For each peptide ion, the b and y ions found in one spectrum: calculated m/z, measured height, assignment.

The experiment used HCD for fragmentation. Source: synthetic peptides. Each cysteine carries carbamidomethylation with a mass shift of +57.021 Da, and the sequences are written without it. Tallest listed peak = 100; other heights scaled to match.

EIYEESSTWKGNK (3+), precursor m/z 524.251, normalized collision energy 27
147.1128 4 y1
243.1339 10 b2
261.1557 1 y2
316.6794 1 y5^2
318.1772 7 y3
367.2032 2 y6^2
406.1973 1 b3
410.7192 5 y7^2
446.2722 4 y4
454.2352 25 y8^2
518.7565 58 y9^2
583.2778 67 y10^2
632.3515 6 y5
655.7986 6 b11^2
664.8095 100 y11^2
721.3515 1 y12^2
733.3992 5 y6
820.4312 5 y7
907.4632 10 y8
1036.5059 7 y9
1165.5483 1 y10

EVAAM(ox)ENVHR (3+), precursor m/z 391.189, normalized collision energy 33
175.1190 100 y1
312.1779 65 y2
401.1872 40 y6^2
411.2463 32 y3
436.7058 23 y7^2
525.2892 72 y4
654.3318 97 y5
801.3672 15 y6

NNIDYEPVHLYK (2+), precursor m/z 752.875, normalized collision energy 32
147.1128 9 y1
229.0931 100 b2
310.1761 12 y2
342.1772 21 b3
378.7238 1 y6^2
423.2602 9 y3
457.2041 9 b4
524.7767 1 y8^2
560.3191 26 y4
598.2908 2 b10^2
620.2675 2 b5
659.3875 2 y5
749.3101 2 b6
756.4403 58 y6
846.3629 1 b7
885.4828 12 y7
1048.5463 23 y8
1082.4901 2 b9
1163.5731 51 y9
1195.5742 2 b10
1276.6572 15 y10

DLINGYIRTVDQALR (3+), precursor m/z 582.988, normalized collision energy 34
175.1190 8 y1
229.1183 24 b2
288.2030 1 y2
342.2024 3 b3
359.2401 1 y3
456.2453 1 b4
479.7751 3 y8^2
487.2987 21 y4
513.2667 1 b5
536.3171 5 y9^2
573.3193 1 b10^2
602.3256 5 y5
617.8488 4 y10^2
646.3595 32 y11^2
694.8621 14 b12^2
701.3940 2 y6
703.3810 100 y12^2
759.9230 63 y13^2
802.4418 4 y7
816.4650 1 y14^2
1388.7168 1 b12

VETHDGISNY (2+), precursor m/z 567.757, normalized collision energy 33
182.0812 100 y1
229.1183 19 b2
296.1241 26 y2
467.2249 21 b4
582.2518 42 b5
639.2733 64 b6
752.3574 81 b7
839.3893 28 b8
906.3952 10 y8
953.4323 59 b9

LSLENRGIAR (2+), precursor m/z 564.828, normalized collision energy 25
175.1190 41 y1
201.1234 9 b2
246.1561 7 y2
343.7065 100 y6^2
416.2616 11 y4
443.2500 3 b4
464.7698 5 y8^2
508.2858 7 y9^2
713.3940 8 b6
883.4996 10 b8
954.5367 35 b9

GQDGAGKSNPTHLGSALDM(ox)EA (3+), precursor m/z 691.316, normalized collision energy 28
186.0873 21 b2
219.0975 10 y2
301.1143 8 b3
366.1329 11 y3
429.1729 5 b5
481.1599 3 y4
575.7654 8 b12^2
614.2892 3 b7
629.2926 3 y12^2
632.3074 12 b13^2
660.8182 5 b14^2
704.3342 13 b15^2
739.8528 26 b16^2
796.3948 29 b17^2
815.3642 7 b9
853.9083 100 b18^2
886.4176 7 y18^2
927.4260 31 b19^2
943.9311 4 y19^2
991.9473 3 b20^2
1013.4647 7 b11
1150.5236 4 b12

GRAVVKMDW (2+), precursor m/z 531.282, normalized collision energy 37
205.0972 39 y1
214.1299 9 b2
242.1555 1 b5^2
285.1670 6 b3
306.2030 2 b6^2
320.1241 49 y2
371.7233 31 b7^2
384.2354 25 b4
429.2367 54 b8^2
451.1646 3 y3
483.3038 74 b5
579.2595 9 y4
611.3987 100 b6
678.3279 3 y5
742.4393 23 b7
777.3964 1 y6
848.4335 1 y7
857.4662 27 b8

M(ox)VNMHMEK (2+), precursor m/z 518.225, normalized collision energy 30
147.1128 38 y1
247.1111 29 b2
276.1554 18 y2
361.1540 13 b3
395.1727 4 y6^2
407.1959 24 y3
544.2548 25 y4
629.2534 14 b5
675.2953 22 y5
789.3382 100 y6
888.4066 15 y7
889.3365 12 b7

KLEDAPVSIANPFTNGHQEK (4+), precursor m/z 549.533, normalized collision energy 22
147.1128 1 y1
276.1554 1 y2
279.1501 1 b5^2
327.6765 35 b6^2
353.1736 3 y9^3
371.2289 1 b3
377.2107 3 b7^2
391.1879 2 y10^3
404.2140 1 y3
414.8669 1 y11^3
420.7267 11 b8^2
452.5616 6 y12^3
477.2687 5 b9^2
480.7303 2 y8^2
481.5723 8 y13^3
486.2558 4 b4
512.7873 7 b10^2
529.2567 50 y9^2
541.2729 6 y4
546.9460 10 y15^3
557.2930 66 b5
569.8088 1 b11^2
586.2782 42 y10^2
598.2944 1 y5
621.7968 70 y11^2
654.3457 8 b6
678.3387 21 y12^2
683.6727 1 b19^3
712.3373 2 y6
721.8548 100 y13^2
753.4141 20 b7
771.3890 10 y14^2
813.3849 4 y7
819.9153 1 y15^2
840.4462 20 b8
953.5302 4 b9
960.4534 1 y8
1024.5674 2 b10
1057.5061 7 y9
1138.6102 1 b11
1171.5491 1 y10
1242.5862 1 y11

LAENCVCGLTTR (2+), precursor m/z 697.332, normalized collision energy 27
175.1190 7 y1
185.1284 36 b2
276.1666 11 y2
314.1711 12 b3
377.2143 36 y3
428.2140 11 b4
483.7284 5 y8^2
490.2984 7 y4
540.7499 8 y9^2
547.3198 39 y5
588.2446 9 b5
605.2712 12 y10^2
640.7897 13 y11^2
687.3130 5 b6
707.3505 100 y6
806.4189 51 y7
847.3437 3 b7
904.3652 3 b8
966.4495 36 y8
1017.4492 5 b9
1080.4924 41 y9
1118.4969 3 b10
1209.5350 26 y10
1280.5721 9 y11

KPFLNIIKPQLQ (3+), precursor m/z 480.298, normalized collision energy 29
147.0764 100 y1
226.1550 20 b2
260.1605 19 y2
300.6788 6 b5^2
307.1870 1 y5^2
357.2209 2 b6^2
363.7291 3 y6^2
373.2234 9 b3
388.2191 1 y3
413.7629 1 b7^2
420.2711 1 y7^2
477.2926 1 y8^2
477.8104 1 b8^2
485.2718 31 y4
486.3075 14 b4
526.3368 4 b9^2
533.8346 2 y9^2
590.3661 24 b10^2
600.3504 57 b5
613.3668 57 y5
646.9081 29 b11^2
713.4344 44 b6
726.4509 26 y6
826.5186 17 b7
839.5349 2 y7
953.5778 1 y8
954.6135 5 b8
1051.6663 1 b9
1066.6619 1 y9
1179.7249 1 b10

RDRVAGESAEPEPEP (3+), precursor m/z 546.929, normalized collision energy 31
116.0706 36 y1
245.1132 1 y2
272.1353 2 b2
342.1660 9 y3
392.7067 2 b7^2
436.2227 1 b8^2
471.7412 3 b9^2
536.2625 38 b10^2
584.7889 7 b11^2
649.3102 100 b12^2
697.8366 6 b13^2
762.3578 60 b14^2
1071.5178 2 b10